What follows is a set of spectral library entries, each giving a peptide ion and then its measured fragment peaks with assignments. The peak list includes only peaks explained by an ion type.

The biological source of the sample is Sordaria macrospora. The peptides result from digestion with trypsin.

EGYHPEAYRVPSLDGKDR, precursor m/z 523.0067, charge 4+
[
m/z=175.119, I=215, id=y1;
m/z=199.107, I=98, id=PE-CO internal;
m/z=227.102, I=64, id=PE internal;
m/z=290.145, I=249, id=y2;
m/z=418.240, I=88, id=y3;
m/z=469.181, I=286, id=b4-H2O;
m/z=475.262, I=999, id=y4;
m/z=487.190, I=68, id=b4;
m/z=518.506, I=64, id=precursor-H2O++++;
m/z=590.288, I=492, id=y5;
m/z=703.374, I=51, id=y6;
m/z=798.875, I=88, id=b14-H2O++;
m/z=801.918, I=132, id=y14++;
m/z=887.455, I=105, id=y8;
m/z=1085.473, I=123, id=b9-H2O;
m/z=1184.546, I=141, id=b10-H2O;
m/z=1305.687, I=64, id=y11;
m/z=1368.630, I=447, id=b12-H2O;
m/z=1376.725, I=350, id=y12;
m/z=1386.632, I=59, id=b12;
m/z=1481.708, I=97, id=b13-H2O;
m/z=1487.756, I=69, id=y13-H2O;
m/z=1505.768, I=302, id=y13;
m/z=1584.805, I=119, id=y14-H2O;
m/z=1602.816, I=426, id=y14
]
ID confidence: 99%

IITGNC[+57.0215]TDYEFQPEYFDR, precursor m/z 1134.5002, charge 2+
[
m/z=175.119, I=137, id=y1;
m/z=199.180, I=134, id=a2;
m/z=215.138, I=10, id=IT internal;
m/z=227.175, I=92, id=b2;
m/z=273.119, I=65, id=y2-NH3;
m/z=275.081, I=12, id=NC[+57.0215] internal;
m/z=290.145, I=75, id=y2;
m/z=328.222, I=17, id=b3;
m/z=332.102, I=10, id=GNC[+57.0215] internal;
m/z=377.111, I=17, id=C[+57.0215]TD internal;
m/z=386.202, I=24, id=ITGN internal;
m/z=433.147, I=23, id=TGNC[+57.0215] internal;
m/z=437.213, I=100, id=y3;
m/z=499.288, I=28, id=b5;
m/z=600.278, I=146, id=y4;
m/z=729.314, I=16, id=y5;
m/z=809.346, I=42, id=y6-NH3;
m/z=826.373, I=999, id=y6;
m/z=875.392, I=22, id=b8;
m/z=936.415, I=14, id=y7-H2O;
m/z=937.412, I=68, id=y7-NH3;
m/z=954.430, I=198, id=y7;
m/z=1101.497, I=261, id=y8;
m/z=1213.507, I=16, id=y9-NH3;
m/z=1230.541, I=211, id=y9;
m/z=1393.604, I=183, id=y10;
m/z=1508.631, I=151, id=y11;
m/z=1609.682, I=128, id=y12;
m/z=1769.698, I=16, id=y13;
m/z=1940.781, I=90, id=y15;
m/z=2024.779, I=12, id=y16-NH3;
m/z=2041.835, I=89, id=y16
]
ID confidence: 99%

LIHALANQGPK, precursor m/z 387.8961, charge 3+
[
m/z=84.045, I=63, id=immonium Q-NH3;
m/z=84.081, I=97, id=immonium K-NH3;
m/z=86.097, I=999, id=immonium L/I;
m/z=87.056, I=129, id=immonium N;
m/z=101.071, I=80, id=immonium Q;
m/z=110.071, I=340, id=immonium H;
m/z=127.087, I=79, id=GP-CO internal;
m/z=129.103, I=81, id=y1-H2O;
m/z=130.086, I=25, id=y1-NH3;
m/z=147.113, I=79, id=y1;
m/z=155.081, I=62, id=GP internal;
m/z=181.108, I=58, id=HA-CO internal;
m/z=186.087, I=28, id=AN internal;
m/z=199.181, I=94, id=a2;
m/z=209.104, I=208, id=HA internal;
m/z=223.155, I=58, id=IH-CO internal;
m/z=226.154, I=106, id=y2-H2O;
m/z=244.165, I=254, id=y2;
m/z=251.150, I=307, id=IH internal;
m/z=301.186, I=465, id=y3;
m/z=322.187, I=230, id=IHA internal;
m/z=346.224, I=37, id=b3-H2O;
m/z=364.234, I=368, id=b3;
m/z=393.223, I=47, id=HALA internal;
m/z=407.275, I=98, id=a4;
m/z=411.232, I=57, id=y4-H2O;
m/z=412.219, I=269, id=y4-NH3;
m/z=429.244, I=102, id=y4;
m/z=435.269, I=522, id=b4;
m/z=459.740, I=88, id=y9-NH3++;
m/z=468.256, I=100, id=y9++;
m/z=516.285, I=41, id=y10-NH3++;
m/z=520.357, I=53, id=a5;
m/z=526.263, I=179, id=y5-NH3;
m/z=543.289, I=283, id=y5;
m/z=548.356, I=220, id=b5;
m/z=597.301, I=187, id=y6-NH3;
m/z=614.322, I=300, id=y6;
m/z=619.393, I=157, id=b6;
m/z=710.375, I=100, id=y7-NH3;
m/z=727.410, I=121, id=y7;
m/z=733.428, I=25, id=b7;
m/z=781.419, I=284, id=y8-NH3;
m/z=798.448, I=277, id=y8
]
ID confidence: 99%

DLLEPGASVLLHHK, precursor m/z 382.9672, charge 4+
[
m/z=110.069, I=192, id=immonium H;
m/z=129.066, I=31, id=GA internal;
m/z=129.102, I=96, id=y1-H2O;
m/z=130.086, I=69, id=y1-NH3;
m/z=147.113, I=94, id=y1;
m/z=155.081, I=118, id=PG internal;
m/z=159.113, I=369, id=SV-CO internal;
m/z=187.107, I=128, id=SV internal;
m/z=198.087, I=35, id=GAS-H2O internal;
m/z=199.180, I=80, id=LL-CO internal;
m/z=201.123, I=999, id=a2;
m/z=215.138, I=224, id=LE-CO internal;
m/z=216.097, I=48, id=GAS internal;
m/z=226.119, I=67, id=PGA internal;
m/z=227.174, I=22, id=LL internal;
m/z=229.118, I=515, id=b2;
m/z=243.134, I=183, id=LE internal;
m/z=251.149, I=46, id=LH internal;
m/z=266.161, I=193, id=y2-H2O;
m/z=275.125, I=194, id=HH internal;
m/z=284.171, I=316, id=y2;
m/z=300.190, I=44, id=SVL internal;
m/z=313.149, I=60, id=PGAS internal;
m/z=342.202, I=211, id=b3;
m/z=364.235, I=80, id=LLH internal;
m/z=388.209, I=67, id=LHH internal;
m/z=403.220, I=43, id=y3-H2O;
m/z=412.219, I=44, id=PGASV internal;
m/z=417.255, I=96, id=y7++;
m/z=421.231, I=280, id=y3;
m/z=471.245, I=125, id=b4;
m/z=501.289, I=70, id=LLHH internal;
m/z=516.304, I=44, id=y4-H2O;
m/z=525.304, I=25, id=PGASVL internal;
m/z=529.810, I=77, id=y10++;
m/z=534.314, I=292, id=y4;
m/z=625.320, I=24, id=b6;
m/z=647.397, I=555, id=y5;
m/z=746.467, I=141, id=y6;
m/z=833.502, I=125, id=y7;
m/z=904.529, I=25, id=y8;
m/z=961.554, I=148, id=y9
]
ID confidence: 99%